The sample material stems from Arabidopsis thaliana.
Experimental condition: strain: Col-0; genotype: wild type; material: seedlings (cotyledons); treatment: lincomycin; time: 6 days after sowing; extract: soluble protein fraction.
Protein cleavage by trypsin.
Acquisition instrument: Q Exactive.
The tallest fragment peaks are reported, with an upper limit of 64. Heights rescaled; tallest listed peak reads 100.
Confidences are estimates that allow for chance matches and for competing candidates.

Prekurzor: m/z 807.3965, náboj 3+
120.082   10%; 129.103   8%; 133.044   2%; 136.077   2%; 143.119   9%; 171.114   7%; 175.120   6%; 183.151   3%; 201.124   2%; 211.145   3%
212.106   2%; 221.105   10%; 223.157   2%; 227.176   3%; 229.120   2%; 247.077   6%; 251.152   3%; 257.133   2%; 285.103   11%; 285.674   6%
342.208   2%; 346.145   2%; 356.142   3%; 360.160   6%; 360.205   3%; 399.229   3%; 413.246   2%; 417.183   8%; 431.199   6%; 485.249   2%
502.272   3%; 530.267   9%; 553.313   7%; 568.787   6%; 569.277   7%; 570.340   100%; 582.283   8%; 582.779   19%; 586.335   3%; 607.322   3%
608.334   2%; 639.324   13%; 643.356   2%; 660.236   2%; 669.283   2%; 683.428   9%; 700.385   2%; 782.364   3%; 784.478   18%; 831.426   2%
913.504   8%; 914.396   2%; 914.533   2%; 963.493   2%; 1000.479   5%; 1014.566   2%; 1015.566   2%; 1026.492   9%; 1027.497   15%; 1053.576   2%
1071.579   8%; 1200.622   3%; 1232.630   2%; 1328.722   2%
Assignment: AVMDLLGMQTC[Carbamidomethyl]EGTETIPLNAR, probability 0.99
Modifications: carbamidomethylation on C11; Monoisotopic mass: 2419.1546 Da; Explained intensity: 59%; Bond coverage: 15 of 21; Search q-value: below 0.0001; Protein: Coatomer subunit gamma (At4g34450, Q0WW26); Protein positions: 811-832; Stretches of unproven order: A1-V2, M3-D4, Q9-C11, P18-L19, N20-A21
Peak annotations: 175.120 y1, 360.205 y3, 570.340 y5, 285.674 y5++, 683.428 y6, 342.208 y6++, 784.478 y7, 913.504 y8, 1014.566 y9, 1071.579 y10, 1200.622 y11, 171.114 b2, 417.183 b4, 530.267 b5, 643.356 b6, 700.385 b7, 831.426 b8, 553.313 y5-NH3, 1053.576 y10-H2O, 143.119 a2, 502.272 a5, 183.151 internal-IP-CO, 201.124 internal-DL-CO, 211.145 internal-IP, 227.176 internal-LL, 229.120 internal-DL, 247.077 internal-MD, 346.145 internal-VMD, 360.160 internal-MDL, 399.229 internal-DLLG, 133.044 immonium C(cam), 1015.566 y9 iso1